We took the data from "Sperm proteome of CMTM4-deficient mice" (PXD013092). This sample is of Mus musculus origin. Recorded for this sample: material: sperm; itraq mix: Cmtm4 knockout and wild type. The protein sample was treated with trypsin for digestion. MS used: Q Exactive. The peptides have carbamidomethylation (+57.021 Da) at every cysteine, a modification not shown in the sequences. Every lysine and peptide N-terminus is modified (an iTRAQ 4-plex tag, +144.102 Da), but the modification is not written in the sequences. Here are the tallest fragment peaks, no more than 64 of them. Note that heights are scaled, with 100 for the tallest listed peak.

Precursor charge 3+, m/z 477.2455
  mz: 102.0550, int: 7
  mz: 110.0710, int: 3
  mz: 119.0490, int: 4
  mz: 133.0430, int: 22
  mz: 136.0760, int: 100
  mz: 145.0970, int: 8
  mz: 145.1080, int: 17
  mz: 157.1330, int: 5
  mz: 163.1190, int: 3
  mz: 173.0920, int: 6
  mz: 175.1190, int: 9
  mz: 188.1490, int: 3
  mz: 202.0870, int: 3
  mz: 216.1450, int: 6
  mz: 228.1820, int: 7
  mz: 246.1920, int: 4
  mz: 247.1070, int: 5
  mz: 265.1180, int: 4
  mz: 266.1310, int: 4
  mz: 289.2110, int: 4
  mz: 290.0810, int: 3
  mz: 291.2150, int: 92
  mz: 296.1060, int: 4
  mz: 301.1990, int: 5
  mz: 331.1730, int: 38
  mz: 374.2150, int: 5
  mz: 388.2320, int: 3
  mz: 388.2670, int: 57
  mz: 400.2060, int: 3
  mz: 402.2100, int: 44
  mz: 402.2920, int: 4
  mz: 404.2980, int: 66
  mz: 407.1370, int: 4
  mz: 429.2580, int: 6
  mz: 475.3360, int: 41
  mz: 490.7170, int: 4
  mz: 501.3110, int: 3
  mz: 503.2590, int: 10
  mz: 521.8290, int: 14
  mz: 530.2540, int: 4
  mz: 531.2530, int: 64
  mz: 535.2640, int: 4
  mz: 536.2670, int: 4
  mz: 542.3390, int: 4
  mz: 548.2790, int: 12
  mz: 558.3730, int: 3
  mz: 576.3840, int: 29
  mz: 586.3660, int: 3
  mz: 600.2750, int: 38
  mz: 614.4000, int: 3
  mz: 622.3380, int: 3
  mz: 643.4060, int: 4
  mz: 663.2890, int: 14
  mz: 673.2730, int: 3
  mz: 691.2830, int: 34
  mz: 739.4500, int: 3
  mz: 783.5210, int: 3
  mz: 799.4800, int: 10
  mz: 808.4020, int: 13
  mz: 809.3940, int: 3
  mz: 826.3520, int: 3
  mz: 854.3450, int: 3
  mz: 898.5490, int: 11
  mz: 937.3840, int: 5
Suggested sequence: ADAECYTALK
Chance of being right: 0.99
Calculated mass: 1428.7163 Da
Source protein: Erlin-2 (Erlin2, Q8BFZ9)
Precursor neutral mass: 1428.715 Da
Order not shown by the fragments: none
Annotation: 102.0550 is Imm-E | 133.0430 is Imm-C(cam) | 136.0760 is Imm-Y | 145.0970 is int. TA-28 | 145.1080 is tag ion | 173.0920 is int. TA | 188.1490 is a1 | 216.1450 is b1 | 247.1070 is int. YT-18 | 265.1180 is int. YT | 290.0810 is int. EC | 291.2150 is y1 | 331.1730 is b2 | 374.2150 is a3 | 402.2100 is b3 | 404.2980 is y2 | 475.3360 is y3 | 503.2590 is a4 | 531.2530 is b4 | 558.3730 is y4-18 | 576.3840 is y4 | 663.2890 is a5 | 673.2730 is b5-18 | 691.2830 is b5 | 739.4500 is y5 | 826.3520 is a6 | 854.3450 is b6 | 937.3840 is b7-18